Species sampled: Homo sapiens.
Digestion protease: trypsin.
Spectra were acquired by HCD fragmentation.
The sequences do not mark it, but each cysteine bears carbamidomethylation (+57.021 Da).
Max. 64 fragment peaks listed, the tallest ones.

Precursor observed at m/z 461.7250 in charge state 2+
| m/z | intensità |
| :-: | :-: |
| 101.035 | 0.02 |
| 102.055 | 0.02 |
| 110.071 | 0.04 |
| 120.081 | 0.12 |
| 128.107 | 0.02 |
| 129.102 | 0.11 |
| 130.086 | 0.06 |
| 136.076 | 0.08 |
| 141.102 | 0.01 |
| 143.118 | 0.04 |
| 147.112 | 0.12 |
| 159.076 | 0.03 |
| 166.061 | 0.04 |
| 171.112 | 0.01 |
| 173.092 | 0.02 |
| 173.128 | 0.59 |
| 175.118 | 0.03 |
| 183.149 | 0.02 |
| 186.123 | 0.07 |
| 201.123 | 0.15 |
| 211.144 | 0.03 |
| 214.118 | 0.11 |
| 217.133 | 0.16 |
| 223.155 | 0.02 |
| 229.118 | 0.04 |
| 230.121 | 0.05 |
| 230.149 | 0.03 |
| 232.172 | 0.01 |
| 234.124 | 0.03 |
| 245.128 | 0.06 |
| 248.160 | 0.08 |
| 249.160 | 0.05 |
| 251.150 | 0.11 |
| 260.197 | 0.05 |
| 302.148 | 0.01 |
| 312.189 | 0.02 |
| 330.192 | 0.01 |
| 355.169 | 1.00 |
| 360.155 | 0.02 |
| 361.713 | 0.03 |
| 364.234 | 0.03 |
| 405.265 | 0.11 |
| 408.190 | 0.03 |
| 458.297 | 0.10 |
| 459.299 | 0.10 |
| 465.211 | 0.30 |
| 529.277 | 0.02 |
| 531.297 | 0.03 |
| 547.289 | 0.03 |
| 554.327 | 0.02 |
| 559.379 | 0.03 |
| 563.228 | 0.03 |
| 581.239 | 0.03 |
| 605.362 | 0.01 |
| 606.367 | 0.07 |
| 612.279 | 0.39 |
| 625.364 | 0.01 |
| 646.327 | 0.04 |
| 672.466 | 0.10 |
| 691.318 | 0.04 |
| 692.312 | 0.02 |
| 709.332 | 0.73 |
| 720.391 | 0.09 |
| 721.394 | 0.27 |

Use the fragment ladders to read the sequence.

A precursor at m/z 461.7250 with charge 2+ means a neutral mass of 921.435 Da.

Beginning at water plus a proton (19.018), read the y ions from the C-terminus:
y1 147.112: +128.094 = K
y2 248.160: +101.048 = T
y3 408.190: +160.030 = C(+57.02)
y4 465.211: +57.021 = G
y5 612.279: +147.068 = F
y6 709.332: +97.053 = P
MH+ - last y ion: 213.11 = a gap (could be G + R, or N + V, in either order)

b series, reading in from the N-terminus, initial value a proton (1.007):
b1 101.035: +100.028 = G with the terminal +43.01
b2 214.118: +113.083 = L/I

The matched peptide is [Carbamyl]-GLPFGCTK, calculated mass 921.438 Da. The ladders do not distinguish L from I.

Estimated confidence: near certain
Identified fragments:
| m/z | ion |
|---|---|
| 355.169 | y6 2+ |
| 709.332 | y6 |
| 612.279 | y5 |
| 465.211 | y4 |
| 217.133 | int(PF-CO) |
| 147.112 | y1 |
| 120.081 | immonium F |
| 214.118 | b2 |
| 129.102 | y1-H2O |
| 248.160 | y2 |
| 186.123 | a2 |
| 245.128 | int(PF) |
| 130.086 | y1-NH3 |
| 691.318 | y6-H2O |
| 211.144 | int(LP) |
| 230.149 | y2-H2O |
| 408.190 | y3 |
| 563.228 | int(PFGCT) |
| 183.149 | int(LP-CO) |
| 101.035 | b1 |
| 692.312 | y6-NH3 |
| 302.148 | int(PFG) |